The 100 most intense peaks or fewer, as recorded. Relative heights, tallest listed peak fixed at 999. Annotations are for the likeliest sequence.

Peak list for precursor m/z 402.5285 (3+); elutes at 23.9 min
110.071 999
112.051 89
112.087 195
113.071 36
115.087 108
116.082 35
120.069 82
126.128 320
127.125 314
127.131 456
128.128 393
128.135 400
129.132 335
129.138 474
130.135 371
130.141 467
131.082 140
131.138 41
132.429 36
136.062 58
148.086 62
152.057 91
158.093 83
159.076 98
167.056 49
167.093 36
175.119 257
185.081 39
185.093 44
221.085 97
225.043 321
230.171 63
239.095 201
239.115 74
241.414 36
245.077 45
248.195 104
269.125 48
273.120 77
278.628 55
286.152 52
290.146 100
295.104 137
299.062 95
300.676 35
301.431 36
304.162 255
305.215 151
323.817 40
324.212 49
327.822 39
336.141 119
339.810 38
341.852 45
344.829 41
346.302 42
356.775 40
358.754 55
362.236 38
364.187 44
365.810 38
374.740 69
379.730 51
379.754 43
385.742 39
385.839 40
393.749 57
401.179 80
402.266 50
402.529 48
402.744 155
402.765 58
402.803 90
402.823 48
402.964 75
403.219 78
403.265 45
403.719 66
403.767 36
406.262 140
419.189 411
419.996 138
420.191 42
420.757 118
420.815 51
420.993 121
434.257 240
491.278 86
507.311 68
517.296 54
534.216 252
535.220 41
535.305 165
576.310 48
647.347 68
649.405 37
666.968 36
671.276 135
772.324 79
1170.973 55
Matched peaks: [(175.119, "y1"), (304.162, "y2"), (419.189, "y3"), (534.216, "y4"), (671.276, "y5"), (336.141, "y5++"), (406.262, "b1"), (535.305, "b2"), (158.093, "y1-NH3"), (286.152, "y2-H2O"), (401.179, "y3-H2O"), (517.296, "b2-H2O"), (507.311, "a2"), (402.529, "parent+++"), (110.071, "imm. H"), (112.087, "imm. R-NH3"), (305.215, "whole tag"), (126.128, "reporter ion"), (127.125, "reporter ion"), (127.131, "reporter ion"), (128.128, "reporter ion"), (128.135, "reporter ion"), (129.132, "reporter ion"), (129.138, "reporter ion"), (130.135, "reporter ion"), (130.141, "reporter ion"), (131.138, "reporter ion"), (420.191, "y3 M+1"), (535.220, "y4 M+1")]
Candidate sequences:
#1 [TMTpro]-TEHDDER - 99%
Molecular formula: C42[13C]7H77N13[15N]2O20
Theoretical neutral mass: 1204.5645 Da
Intensity explained: 58%
Bond coverage: 6 of 6
Protein match: Semaphorin-3E (SEMA3E, O15041)
Position in protein: 214-220
Taxon: Homo sapiens
Observed mass: 1204.564 Da
Order not shown by the fragments: none

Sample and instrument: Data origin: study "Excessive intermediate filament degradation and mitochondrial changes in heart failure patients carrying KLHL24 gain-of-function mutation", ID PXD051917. Material from Homo sapiens was analysed. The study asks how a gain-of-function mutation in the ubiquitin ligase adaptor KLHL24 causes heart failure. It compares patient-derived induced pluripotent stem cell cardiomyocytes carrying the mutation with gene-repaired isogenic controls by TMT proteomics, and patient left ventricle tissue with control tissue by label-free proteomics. Protein digestion was performed with trypsin. Acquisition: HCD on Orbitrap Exploris 480.